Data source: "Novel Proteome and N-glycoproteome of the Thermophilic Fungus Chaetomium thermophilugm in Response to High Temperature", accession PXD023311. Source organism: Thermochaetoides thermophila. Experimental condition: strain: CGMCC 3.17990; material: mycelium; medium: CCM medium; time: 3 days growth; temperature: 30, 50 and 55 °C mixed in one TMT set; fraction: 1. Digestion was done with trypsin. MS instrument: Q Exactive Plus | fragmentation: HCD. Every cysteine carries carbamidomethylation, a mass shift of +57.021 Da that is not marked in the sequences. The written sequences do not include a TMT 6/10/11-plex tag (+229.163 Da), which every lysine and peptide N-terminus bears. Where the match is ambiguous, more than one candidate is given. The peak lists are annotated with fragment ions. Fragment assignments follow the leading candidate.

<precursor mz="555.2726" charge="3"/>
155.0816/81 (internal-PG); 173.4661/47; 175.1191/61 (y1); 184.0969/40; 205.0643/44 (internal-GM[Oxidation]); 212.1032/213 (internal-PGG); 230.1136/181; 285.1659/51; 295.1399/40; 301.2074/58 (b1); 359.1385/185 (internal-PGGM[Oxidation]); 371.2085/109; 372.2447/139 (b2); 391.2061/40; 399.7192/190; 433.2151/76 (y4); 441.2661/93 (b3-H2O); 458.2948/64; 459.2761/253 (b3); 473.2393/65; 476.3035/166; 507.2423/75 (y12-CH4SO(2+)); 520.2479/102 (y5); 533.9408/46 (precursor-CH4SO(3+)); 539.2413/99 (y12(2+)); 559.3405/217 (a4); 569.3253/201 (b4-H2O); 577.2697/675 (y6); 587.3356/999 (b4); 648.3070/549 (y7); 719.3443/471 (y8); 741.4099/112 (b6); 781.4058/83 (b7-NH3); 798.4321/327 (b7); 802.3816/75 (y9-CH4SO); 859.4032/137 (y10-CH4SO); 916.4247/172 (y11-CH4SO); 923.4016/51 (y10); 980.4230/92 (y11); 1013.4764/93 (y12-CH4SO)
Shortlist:
  AASQPGGM[Oxidation]AAGSSGNR (confident, 99%)
Modifications: oxidation on M8 | Matched intensity: 85% | Backbone bonds with an ion: 13 of 15 | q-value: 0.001 | Protein's organism: Chaetomium thermophilum | Order taken from the database: S13-N15